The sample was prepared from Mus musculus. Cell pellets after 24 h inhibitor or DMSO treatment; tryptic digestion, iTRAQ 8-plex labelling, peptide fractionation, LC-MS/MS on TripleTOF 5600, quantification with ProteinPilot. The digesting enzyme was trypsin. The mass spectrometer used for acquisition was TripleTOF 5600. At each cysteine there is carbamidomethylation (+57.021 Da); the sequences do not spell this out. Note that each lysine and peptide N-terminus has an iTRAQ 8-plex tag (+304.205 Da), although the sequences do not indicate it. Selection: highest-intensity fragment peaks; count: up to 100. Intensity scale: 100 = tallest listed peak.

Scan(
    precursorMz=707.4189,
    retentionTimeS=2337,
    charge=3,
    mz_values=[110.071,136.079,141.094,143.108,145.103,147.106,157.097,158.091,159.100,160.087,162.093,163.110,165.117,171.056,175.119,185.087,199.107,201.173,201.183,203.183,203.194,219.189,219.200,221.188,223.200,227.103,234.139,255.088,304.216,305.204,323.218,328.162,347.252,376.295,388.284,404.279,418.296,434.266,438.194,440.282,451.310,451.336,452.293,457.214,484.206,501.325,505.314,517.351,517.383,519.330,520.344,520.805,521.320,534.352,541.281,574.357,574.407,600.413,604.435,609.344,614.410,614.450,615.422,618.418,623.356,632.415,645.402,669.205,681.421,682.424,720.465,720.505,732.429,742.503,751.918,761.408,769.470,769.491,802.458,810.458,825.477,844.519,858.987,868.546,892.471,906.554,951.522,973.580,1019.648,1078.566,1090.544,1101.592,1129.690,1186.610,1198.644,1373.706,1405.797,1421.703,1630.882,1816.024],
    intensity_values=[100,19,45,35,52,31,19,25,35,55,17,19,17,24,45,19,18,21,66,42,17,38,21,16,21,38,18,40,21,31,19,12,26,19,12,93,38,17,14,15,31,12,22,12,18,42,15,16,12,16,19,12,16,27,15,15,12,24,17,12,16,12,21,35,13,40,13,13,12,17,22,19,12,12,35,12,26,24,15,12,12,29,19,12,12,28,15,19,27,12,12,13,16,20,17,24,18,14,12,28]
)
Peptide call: VLTPEEQLADKLR 99%
Modified residues: only the fixed ones
Calculated mass: 2119.2462 Da
Error: -5.4 ppm
Share of listed intensity explained: 24%
Cleavages seen: 10 of 12
Peaks accounted for: {"b1": 404.279, "y1": 175.119, "y6-H2O²⁺": 501.325, "b3": 618.418, "y10²⁺": 751.918, "b5": 844.519, "b11-NH3": 1816.024, "y5": 906.554, "y6": 1019.648, "y1-NH3": 158.091, "b3-H2O": 600.413, "b12²⁺": 973.580, "y3": 720.505, "y12²⁺": 858.987, "y9": 1405.797, "internal PEEQ": 484.206, "y7-H2O": 1129.690, "y11²⁺": 802.458, "y7²⁺": 574.357, "b7": 1101.592}